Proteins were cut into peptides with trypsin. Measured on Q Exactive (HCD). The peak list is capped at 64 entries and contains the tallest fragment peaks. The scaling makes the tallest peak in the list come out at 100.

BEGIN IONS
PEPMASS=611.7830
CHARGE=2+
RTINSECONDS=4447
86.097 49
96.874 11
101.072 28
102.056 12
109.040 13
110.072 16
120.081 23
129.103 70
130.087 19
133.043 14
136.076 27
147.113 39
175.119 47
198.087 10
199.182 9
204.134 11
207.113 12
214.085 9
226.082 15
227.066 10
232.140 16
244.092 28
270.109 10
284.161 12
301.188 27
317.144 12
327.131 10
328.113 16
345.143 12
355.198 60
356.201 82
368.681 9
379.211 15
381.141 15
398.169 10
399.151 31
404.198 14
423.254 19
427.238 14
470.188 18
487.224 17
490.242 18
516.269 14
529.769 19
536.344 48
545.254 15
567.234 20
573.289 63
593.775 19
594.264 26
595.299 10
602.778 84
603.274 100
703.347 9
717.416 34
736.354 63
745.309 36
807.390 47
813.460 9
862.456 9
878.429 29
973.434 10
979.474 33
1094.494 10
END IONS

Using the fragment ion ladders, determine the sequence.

Converting the precursor at m/z 611.7830 (2+) to neutral mass gives 1221.551 Da.

With water plus a proton (19.018) as the starting point, the y ladder from the C-terminus reads:
y1 175.119: +156.101 = R
y2 232.140: +57.021 = G
y3 379.211: +147.071 = F
y4 516.269: +137.058 = H
y5 573.289: +57.020 = G
y6 736.354: +163.065 = Y
y7 807.390: +71.036 = A
y8 878.429: +71.039 = A
y9 979.474: +101.045 = T
y10 1094.494: +115.020 = D
Last y ion to whole peptide (MH+): 128.06 = Q

We read the b series from the N-terminus, starting from a proton (1.007):
b2 244.092: +243.085 = possibly D + Q, or E + N, or G + W (order not shown)
b3 345.143: +101.051 = T

Peptide: QDTAAYGHFGR | calculated mass: 1221.553 Da.

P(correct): 0.99
Ions assigned:
ion	m/z
y1+	175.12
y2+	232.14
y3+	379.21
y4+	516.27
y5+	573.29
y6+	736.35
y6++	368.68
y7+	807.39
y7++	404.20
y8+	878.43
y9+	979.47
y9++	490.24
y10+	1094.49
b2+	244.09
b3+	345.14
b2-H2O+	226.08
b2-NH3+	227.07
b3-H2O+	327.13
b3-NH3+	328.11
b4-H2O+	398.17
b4-NH3+	399.15
b5-NH3+	470.19
a1+	101.07
a3+	317.14
parent-H2O++	602.78
parent-NH3++	603.27
imm H	110.07
imm F	120.08
imm Y	136.08